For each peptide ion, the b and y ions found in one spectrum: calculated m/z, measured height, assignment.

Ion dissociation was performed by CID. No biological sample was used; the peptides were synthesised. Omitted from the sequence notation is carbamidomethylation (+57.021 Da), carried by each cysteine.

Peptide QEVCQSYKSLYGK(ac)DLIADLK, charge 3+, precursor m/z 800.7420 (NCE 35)
258.1085 30 b2
260.1969 280 y2
357.1768 80 b3
375.2238 160 y3
446.2609 340 y4
479.2844 60 y8++
507.7951 90 y9++
512.2318 30 b8++
517.2075 40 b4
555.7479 40 b9++
559.3450 250 y5
589.3268 470 y10++
612.2899 270 b10++
645.2661 80 b5
672.4291 260 y6
689.3848 70 y12++
693.8215 90 b11++
722.3323 50 b12++
732.2981 40 b6
753.4323 190 y13++
787.4560 500 y7
807.3851 20 b13++
834.9640 100 y14++
864.8985 90 b14++
878.4800 420 y15++
895.3615 140 b7
921.4406 100 b15++
942.5093 100 y16++
957.5615 210 y8
977.9826 200 b16++
1013.5012 200 b17++
1014.5830 999 y9
1022.5246 569 y17++
1023.4564 130 b8
1071.0146 290 b18++
1072.0588 709 y18++
1110.4884 50 b9
1127.5566 210 b19++
1136.5801 40 y19++
1177.6464 729 y10
1223.5725 100 b10
1290.7303 40 y11
1377.7625 90 y12
1386.6359 30 b11
1443.6573 110 b12

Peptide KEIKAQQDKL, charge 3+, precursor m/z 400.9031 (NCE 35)
132.1019 120 y1
252.1448 140 y4++
260.1969 110 y2
285.6841 20 b5++
349.7134 10 b6++
351.6927 180 y6++
371.2289 40 b3
415.7402 50 y7++
471.2562 240 b8++
472.2822 390 y8++
499.3239 50 b4
503.2824 10 y4
535.3036 709 b9++
536.8035 999 y9++
570.3610 20 b5
631.3409 10 y5
698.4196 10 b6
702.3781 40 y6
830.4730 20 y7
941.5051 20 b8

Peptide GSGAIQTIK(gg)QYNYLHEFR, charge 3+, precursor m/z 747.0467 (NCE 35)
273.1194 110 b4
294.6481 20 y4++
322.1874 160 y2
351.1901 30 y5++
386.2034 120 b5
432.7218 60 y6++
451.2299 120 y3
485.7694 30 b9++
489.7432 50 y7++
514.2620 50 b6
549.7988 20 b10++
571.2749 100 y8++
588.2889 260 y4
615.3097 40 b7
631.3304 70 b11++
635.3042 150 y9++
688.3519 30 b12++
701.3729 200 y5
728.3937 130 b8
756.3731 310 y10++
769.8835 20 b13++
812.9152 500 y11++
826.4255 60 b14++
863.4390 639 y12++
864.4363 999 y6
894.9550 40 b15++
927.4683 609 y13++
959.4763 80 b16++
970.5316 70 b9
978.4792 180 y7
984.0103 380 y14++
1019.5289 110 y15++
1048.0397 160 y16++
1091.5557 10 y17++
1098.5902 40 b10
1141.5425 70 y8
1261.6536 10 b11
1269.6011 40 y9

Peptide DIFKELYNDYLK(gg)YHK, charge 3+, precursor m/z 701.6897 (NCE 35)
229.1183 167 b2
284.1717 187 y2
345.1901 104 y4++
376.1867 125 b3
401.7321 167 y5++
447.2350 437 y3
455.2395 42 b7++
483.2638 916 y6++
504.2816 83 b4
512.2609 42 b8++
540.7773 187 y7++
569.7744 104 b9++
597.7988 250 y8++
633.3243 208 b5
651.3060 42 b10++
679.3304 416 y9++
689.3729 916 y4
735.8724 437 y10++
746.4083 437 b6
800.3937 999 y11++
802.4570 936 y5
828.9171 104 b12++
864.4412 500 y12++
909.4716 271 b7
910.4487 479 b13++
965.5203 541 y6
978.9781 770 b14++
1023.5146 83 b8
1080.5472 208 y7
1138.5415 645 b9
1194.5902 125 y8
1301.6049 125 b10
1357.6536 42 y9
1414.6890 83 b11

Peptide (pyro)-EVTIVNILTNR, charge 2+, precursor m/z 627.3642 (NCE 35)
289.1619 130 y2
312.1554 50 b3
390.2096 699 y3
415.2481 30 y7++
425.2395 569 b4
471.7902 100 y8++
503.2936 849 y4
522.3140 210 y9++
524.3079 759 b5
571.8482 130 y10++
616.3777 200 y5
638.3508 130 b6
730.4206 909 y6
751.4349 999 b7
829.4890 679 y7
864.5189 470 b8
942.5731 30 y8
965.5666 180 b9
1043.6207 60 y9
1079.6095 50 b10

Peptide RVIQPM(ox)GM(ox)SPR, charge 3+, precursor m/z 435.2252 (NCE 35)
249.1634 60 b4++
256.1768 10 b2
272.1717 20 y2
282.1339 20 y5++
297.6897 100 b5++
359.2037 60 y3
369.2609 110 b3
371.2074 200 b6++
399.7182 30 b7++
404.1780 999 y7++
468.2073 30 y8++
473.2359 50 b8++
497.3195 639 b4
506.2391 30 y4
516.7519 20 b9++
563.2606 280 y5
565.2783 10 b10++
710.2960 20 y6
741.4076 10 b6
807.3488 80 y7

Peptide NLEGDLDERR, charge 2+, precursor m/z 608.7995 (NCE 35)
175.1190 166 y1
228.1343 166 b2
331.2201 500 y2
344.6905 708 y5++
357.1768 291 b3
402.2039 83 y6++
414.1983 83 b4
430.7147 999 y7++
460.2627 833 y3
495.2360 333 y8++
521.7437 83 b9++
529.2253 458 b5
551.7780 333 y9++
575.2896 166 y4
642.3093 83 b6
688.3737 541 y5
757.3363 416 b7
803.4006 83 y6
860.4221 83 y7
886.3788 166 b8
1042.4800 208 b9